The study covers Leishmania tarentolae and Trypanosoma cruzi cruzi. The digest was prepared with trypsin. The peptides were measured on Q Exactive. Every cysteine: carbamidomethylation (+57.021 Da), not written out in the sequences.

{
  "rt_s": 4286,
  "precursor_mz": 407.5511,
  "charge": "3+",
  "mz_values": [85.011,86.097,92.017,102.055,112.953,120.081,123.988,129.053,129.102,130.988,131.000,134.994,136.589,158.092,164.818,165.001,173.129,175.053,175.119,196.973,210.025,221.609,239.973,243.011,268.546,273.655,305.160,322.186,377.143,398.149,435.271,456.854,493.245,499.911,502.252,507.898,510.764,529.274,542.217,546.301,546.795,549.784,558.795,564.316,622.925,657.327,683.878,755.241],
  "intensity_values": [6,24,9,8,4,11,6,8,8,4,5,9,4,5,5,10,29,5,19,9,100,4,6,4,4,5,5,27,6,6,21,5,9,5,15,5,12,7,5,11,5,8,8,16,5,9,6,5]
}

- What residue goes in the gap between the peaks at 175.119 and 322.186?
  The gap comes to 147.067. The residue that fits is phenylalanine (F), residue mass 147.068.

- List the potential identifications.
  SLRDGQELFR (99%)

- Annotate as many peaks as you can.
  y1 = 175.12; y2 = 322.19; y3 = 435.27; y4 = 564.32; y8^2 = 510.76; b5 = 529.27; b6 = 657.33; y1-NH3 = 158.09; y2-NH3 = 305.16; y4-H2O = 546.30; y4-H2O^2 = 273.66; y8-NH3^2 = 502.25; y9-NH3^2 = 558.80; a2 = 173.13; immonium L/I = 86.10; immonium E = 102.06; immonium F = 120.08

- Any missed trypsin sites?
  1: after R3.

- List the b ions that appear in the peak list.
  b5 and b6.

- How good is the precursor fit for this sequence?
  The error is +0.4 ppm relative to the theoretical m/z of 407.5509.

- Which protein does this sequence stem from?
  Uncharacterized protein (C3747_60g177, A0A2V2WRQ3, Trypanosoma cruzi), residues 154 to 163 (other genes whose proteins hold it: 2).